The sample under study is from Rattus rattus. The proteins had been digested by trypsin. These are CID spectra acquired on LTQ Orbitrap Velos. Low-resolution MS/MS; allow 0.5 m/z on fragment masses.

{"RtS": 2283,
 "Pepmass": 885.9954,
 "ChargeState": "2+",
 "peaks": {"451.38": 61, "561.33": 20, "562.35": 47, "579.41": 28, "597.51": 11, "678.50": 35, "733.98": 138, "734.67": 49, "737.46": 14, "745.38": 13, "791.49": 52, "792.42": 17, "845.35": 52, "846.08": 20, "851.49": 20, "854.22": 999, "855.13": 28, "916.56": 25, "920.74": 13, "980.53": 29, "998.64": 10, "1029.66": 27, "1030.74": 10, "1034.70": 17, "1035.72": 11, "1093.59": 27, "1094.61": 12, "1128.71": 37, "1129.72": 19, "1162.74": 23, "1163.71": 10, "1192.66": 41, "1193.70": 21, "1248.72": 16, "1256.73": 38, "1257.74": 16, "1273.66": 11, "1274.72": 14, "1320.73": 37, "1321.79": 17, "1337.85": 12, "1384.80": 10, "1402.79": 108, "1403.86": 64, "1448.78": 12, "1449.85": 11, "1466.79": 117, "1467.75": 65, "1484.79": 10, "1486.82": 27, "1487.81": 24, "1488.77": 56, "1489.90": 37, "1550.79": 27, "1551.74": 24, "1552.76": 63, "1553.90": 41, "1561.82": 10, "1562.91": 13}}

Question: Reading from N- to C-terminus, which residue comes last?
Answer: Lysine (K).

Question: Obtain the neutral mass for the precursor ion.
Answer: That works out to 1769.976 Da: (m/z − 1.00728) × 2.

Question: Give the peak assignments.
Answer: 451.38 (y1), 562.35 (y2-NH3), 579.41 (y2), 678.50 (y3), 733.98 (y7++), 851.49 (b4), 980.53 (b5), 1093.59 (b6), 1094.61 (b6 isotope), 1192.66 (b7), 1193.70 (b7 isotope), 1320.73 (b8), 1321.79 (b8 isotope), 1466.79 (y7), 1467.75 (y7 isotope)

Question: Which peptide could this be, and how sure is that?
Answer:
1. (ac)-M(ox)DK(itraq8)NELVQK(itraq8) (prob. 99%)

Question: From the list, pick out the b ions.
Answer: b4, b5, b6, b7 and b8.

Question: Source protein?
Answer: 14-3-3 protein zeta/delta (Ywhaz, P63102, Rattus norvegicus), residues 1 to 9.

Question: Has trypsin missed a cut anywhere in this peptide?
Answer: Missed sites: 1, after K3.